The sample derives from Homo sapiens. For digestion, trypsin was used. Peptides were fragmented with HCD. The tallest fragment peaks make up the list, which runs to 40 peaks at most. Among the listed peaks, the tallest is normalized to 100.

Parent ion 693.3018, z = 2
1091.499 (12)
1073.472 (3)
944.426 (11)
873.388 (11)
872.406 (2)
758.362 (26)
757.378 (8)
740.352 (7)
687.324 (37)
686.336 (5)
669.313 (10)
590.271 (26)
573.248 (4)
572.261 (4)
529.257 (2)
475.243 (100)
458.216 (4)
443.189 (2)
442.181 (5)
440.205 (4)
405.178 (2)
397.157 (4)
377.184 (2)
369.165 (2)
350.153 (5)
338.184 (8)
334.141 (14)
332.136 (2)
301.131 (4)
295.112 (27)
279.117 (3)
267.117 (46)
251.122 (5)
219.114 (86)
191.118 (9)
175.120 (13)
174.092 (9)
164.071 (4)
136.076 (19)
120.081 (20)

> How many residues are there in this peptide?
11 residues.

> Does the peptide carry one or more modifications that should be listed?
Yes, as follows: deamidation on N8.

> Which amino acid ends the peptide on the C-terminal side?
It is arginine (R).

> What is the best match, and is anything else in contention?
YMFADAPN[Deamidated]HYR
P(correct): 99%

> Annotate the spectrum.
Imm-F at 120.08 | Imm-Y at 136.08 | y1 at 175.12 | internal FA-CO at 191.12 | internal FA at 219.11 | internal MF-CO at 251.12 | a2 at 267.12 | internal MF at 279.12 | b2 at 295.11 | internal HY at 301.13 | internal FAD at 334.14 | y2 at 338.18 | internal MFA at 350.15 | internal FADA at 405.18 | b3 at 442.18 | y3-NH3 at 458.22 | y3 at 475.24 | y4-H2O at 572.26 | y4-NH3 at 573.25 | y4 at 590.27 | y5 at 687.32 | y6 at 758.36 | y7 at 873.39 | y8 at 944.43 | y9 at 1091.50